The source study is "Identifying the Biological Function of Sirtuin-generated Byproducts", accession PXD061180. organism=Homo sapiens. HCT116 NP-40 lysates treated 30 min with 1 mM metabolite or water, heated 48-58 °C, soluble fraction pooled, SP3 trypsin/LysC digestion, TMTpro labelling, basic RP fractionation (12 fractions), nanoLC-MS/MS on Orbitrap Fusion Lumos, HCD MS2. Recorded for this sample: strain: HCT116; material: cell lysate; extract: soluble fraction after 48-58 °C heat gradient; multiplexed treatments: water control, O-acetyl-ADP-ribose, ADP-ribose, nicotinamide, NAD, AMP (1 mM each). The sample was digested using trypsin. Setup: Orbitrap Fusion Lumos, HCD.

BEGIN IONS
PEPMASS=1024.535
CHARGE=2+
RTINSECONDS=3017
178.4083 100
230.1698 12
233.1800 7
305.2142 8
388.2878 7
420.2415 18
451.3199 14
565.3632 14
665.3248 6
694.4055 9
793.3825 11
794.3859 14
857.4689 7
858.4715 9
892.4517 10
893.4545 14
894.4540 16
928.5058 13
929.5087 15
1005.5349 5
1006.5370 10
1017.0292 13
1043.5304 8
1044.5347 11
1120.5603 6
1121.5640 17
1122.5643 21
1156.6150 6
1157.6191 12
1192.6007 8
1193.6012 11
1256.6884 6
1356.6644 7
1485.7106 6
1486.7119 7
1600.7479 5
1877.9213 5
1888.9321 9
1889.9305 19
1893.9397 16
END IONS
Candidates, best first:
- (tmtpro)-DMNQVLDAYENK(tmtpro), near certain, 99%
Modified residues: a TMTpro tag on the N-terminus and a TMTpro tag on K12
Calculated mass: 2047.0541 Da
Backbone bonds with an ion: 10 of 11
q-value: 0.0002
Protein match: Tryptophan--tRNA ligase, cytoplasmic (WARS1, P23381)
Protein positions: 142-153
Organism: Homo sapiens
Order taken from the database: M2-N3
Fragment annotation: 451.3199 [y1]; 565.3632 [y2]; 694.4055 [y3]; 857.4689 [y4]; 928.5058 [y5]; 1043.5304 [y6]; 1156.6150 [y7]; 420.2415 [b1]; 665.3248 [b3]; 793.3825 [b4]; 892.4517 [b5]; 1005.5349 [b6]; 1120.5603 [b7]; 305.2142 [intact tag]